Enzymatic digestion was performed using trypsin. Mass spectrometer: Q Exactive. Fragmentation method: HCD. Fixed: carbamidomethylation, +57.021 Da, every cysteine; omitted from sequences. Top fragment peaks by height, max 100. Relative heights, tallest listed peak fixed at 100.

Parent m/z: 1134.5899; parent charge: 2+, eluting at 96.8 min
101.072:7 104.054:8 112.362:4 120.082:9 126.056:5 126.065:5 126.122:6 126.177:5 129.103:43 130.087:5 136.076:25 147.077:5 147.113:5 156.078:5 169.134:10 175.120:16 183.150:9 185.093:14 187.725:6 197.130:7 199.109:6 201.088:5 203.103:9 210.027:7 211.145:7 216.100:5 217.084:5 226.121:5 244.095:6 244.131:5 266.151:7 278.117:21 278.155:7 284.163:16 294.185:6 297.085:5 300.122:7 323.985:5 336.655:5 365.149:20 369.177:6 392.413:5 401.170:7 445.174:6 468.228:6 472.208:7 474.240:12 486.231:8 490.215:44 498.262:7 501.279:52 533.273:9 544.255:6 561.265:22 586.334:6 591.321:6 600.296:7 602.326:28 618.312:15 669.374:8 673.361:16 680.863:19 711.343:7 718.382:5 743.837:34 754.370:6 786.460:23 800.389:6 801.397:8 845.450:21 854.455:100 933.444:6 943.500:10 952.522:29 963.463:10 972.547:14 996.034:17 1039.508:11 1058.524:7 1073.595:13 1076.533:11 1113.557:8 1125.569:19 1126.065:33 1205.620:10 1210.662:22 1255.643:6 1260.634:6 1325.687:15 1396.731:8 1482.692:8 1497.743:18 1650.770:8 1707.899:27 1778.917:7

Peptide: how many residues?
21 residues in total.

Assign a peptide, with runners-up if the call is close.
YNSPVPITADHTSVLATPQTR (near certain)

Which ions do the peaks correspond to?
- 101.07: immonium Q
- 136.08: immonium Y
- 169.13: int PV-CO
- 175.12: y1
- 183.15: int PI-CO
- 185.09: int SP
- 197.13: int PV
- 199.11: int TP
- 211.15: int PI
- 226.12: int PQ
- 266.15: int SPV-H2O
- 278.12: b2
- 284.16: int SPV
- 365.15: b3
- 445.17: b4-NH3
- 501.28: y4
- 533.27: a5
- 561.27: b5
- 602.33: y5
- 673.36: y6
- 754.37: b7-NH3
- 786.46: y7
- 845.45: y16-H2O^2+
- 854.46: y16^2+
- 943.50: b9
- 952.52: y18^2+
- 972.55: y9
- 996.03: y19^2+
- 1058.52: b10
- 1073.60: y10
- 1125.57: p-H2O^2+
- 1126.07: p-NH3^2+
- 1210.66: y11
- 1325.69: y12
- 1396.73: y13
- 1497.74: y14
- 1707.90: y16

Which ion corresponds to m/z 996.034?
m/z 996.034 is labelled y19^2+, which refers to the last 19 residues (SPVPITADHTSVLATPQTR), charge 2+.

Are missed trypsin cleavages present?
None present.

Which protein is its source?
mitochondrial processing peptidase (AXG93_3873s1270, A0A176VI01), residues 39 to 59.